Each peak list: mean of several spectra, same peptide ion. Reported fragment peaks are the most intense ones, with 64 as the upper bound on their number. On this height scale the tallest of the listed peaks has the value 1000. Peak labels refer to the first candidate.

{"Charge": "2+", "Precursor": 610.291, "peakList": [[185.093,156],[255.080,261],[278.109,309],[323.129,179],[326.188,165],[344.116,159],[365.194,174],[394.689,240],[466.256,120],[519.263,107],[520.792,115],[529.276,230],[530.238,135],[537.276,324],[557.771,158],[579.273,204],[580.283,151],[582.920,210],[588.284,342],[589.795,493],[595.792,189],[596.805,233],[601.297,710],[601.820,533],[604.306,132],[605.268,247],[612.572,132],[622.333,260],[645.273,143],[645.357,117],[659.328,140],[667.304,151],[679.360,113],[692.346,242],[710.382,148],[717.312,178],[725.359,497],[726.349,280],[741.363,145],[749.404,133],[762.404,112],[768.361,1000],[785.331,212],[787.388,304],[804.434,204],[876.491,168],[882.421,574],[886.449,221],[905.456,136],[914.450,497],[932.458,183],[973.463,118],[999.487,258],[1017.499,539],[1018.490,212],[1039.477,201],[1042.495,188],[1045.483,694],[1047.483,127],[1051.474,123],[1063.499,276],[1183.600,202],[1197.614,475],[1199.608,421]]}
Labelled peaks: 1017.499 y(8)+, 1045.483 b(9)+, 999.487 y(8)-H2O+, 601.297 prec-H2O++, 1018.490 y(8)+ iso1
Top candidate: DSFLFFSNSR, uncertain, 60%

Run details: Origin (species): Zea mays. Fragmentation technique: CID.